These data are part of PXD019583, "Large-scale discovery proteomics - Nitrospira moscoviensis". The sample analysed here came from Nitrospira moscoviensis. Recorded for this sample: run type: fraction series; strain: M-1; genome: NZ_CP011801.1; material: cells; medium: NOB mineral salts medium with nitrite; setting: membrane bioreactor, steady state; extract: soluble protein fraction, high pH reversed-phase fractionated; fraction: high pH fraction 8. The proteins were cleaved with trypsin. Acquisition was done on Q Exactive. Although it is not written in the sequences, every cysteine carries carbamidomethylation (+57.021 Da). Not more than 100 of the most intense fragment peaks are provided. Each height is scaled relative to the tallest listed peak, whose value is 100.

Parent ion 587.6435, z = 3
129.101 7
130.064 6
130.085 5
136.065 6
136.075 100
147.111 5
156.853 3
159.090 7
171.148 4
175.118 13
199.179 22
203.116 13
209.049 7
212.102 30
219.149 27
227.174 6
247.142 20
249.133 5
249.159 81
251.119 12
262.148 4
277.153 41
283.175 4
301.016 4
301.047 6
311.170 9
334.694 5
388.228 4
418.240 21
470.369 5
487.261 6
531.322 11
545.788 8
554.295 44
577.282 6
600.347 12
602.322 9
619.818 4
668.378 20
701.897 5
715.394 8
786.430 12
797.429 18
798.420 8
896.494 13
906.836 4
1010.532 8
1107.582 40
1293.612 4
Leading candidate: YLVFMPNVEHIGVSR
Estimated confidence: firm, 99%
Modifications: none
Chemical formula: C81H125N21O21S
Calculated monoisotopic mass: 1759.9080 Da
Mass error: +0.4 ppm
Matched intensity: 72%
Bonds covered: 11 of 14
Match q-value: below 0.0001
From protein: Ribonuclease G (rng, A0A0K2G8M1)
Position in protein: 142-156
Organism: Nitrospira moscoviensis
Observed mass: 1759.909 Da
Order not fixed by the main ion series: Y1-L2, V3-F4, G12-V13
Assignments: immonium Y at 136.08, y1 at 175.12, PN internal at 212.10, VF-CO internal at 219.15, VF internal at 247.14, a2 at 249.16, y2 at 262.15, b2 at 277.15, PNV internal at 311.17, y6++ at 334.69, y4 at 418.24, y5 at 531.32, y10-NH3++ at 545.79, y10++ at 554.30, y11++ at 619.82, y6 at 668.38, y7 at 797.43, y8 at 896.49, y9 at 1010.53, y10 at 1107.58